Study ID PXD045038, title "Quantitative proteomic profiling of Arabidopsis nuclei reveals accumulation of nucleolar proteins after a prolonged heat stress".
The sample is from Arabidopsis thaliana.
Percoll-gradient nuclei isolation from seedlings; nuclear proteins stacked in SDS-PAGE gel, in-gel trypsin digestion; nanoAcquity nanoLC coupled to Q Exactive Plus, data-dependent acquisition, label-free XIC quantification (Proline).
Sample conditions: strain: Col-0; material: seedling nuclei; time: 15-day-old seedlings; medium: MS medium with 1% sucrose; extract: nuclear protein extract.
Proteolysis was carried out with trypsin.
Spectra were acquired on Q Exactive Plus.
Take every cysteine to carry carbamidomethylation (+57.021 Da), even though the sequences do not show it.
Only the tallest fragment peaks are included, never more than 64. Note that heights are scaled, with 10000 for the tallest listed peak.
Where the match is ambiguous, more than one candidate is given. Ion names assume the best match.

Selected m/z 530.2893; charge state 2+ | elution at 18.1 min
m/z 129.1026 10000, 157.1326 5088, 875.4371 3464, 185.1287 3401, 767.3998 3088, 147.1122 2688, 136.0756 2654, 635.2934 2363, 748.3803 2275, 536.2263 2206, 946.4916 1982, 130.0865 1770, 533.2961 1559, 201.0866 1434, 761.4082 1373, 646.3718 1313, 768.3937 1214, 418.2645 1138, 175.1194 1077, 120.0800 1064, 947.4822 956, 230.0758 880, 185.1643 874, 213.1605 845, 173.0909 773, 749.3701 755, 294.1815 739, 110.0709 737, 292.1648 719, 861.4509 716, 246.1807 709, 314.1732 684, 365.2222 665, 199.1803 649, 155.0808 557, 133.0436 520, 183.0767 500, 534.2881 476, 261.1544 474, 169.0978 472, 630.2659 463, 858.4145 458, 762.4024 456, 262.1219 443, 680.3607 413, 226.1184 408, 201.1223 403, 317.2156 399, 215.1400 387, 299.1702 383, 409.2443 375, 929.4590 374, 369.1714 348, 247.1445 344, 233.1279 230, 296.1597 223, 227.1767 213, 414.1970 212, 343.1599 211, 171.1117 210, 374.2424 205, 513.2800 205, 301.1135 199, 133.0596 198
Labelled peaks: 147.1122 (y(1) +K), 246.1807 (y(2) +V), 317.2156 (y(3) +A), 418.2645 (y(4) +T), 533.2961 (y(5) +D), 646.3718 (y(6) +I), 761.4082 (y(7) +D), 875.4371 (y(8) +N), 946.4916 (y(9) +A), 185.1287 (b(2) +LA), 299.1702 (b(3) +N), 414.1970 (b(4) +D), 129.1026 (y(1)-H2O), 130.0865 (y(1)-NH3), 858.4145 (y(8)-NH3), 929.4590 (y(9)-NH3), 157.1326 (a(2)), 301.1135 (internal AND), 343.1599 (internal NDI)
Putative peptide: LANDIDTAVK
Conf.: 99%
Explained intensity: 51%; Bonds covered: 9 of 9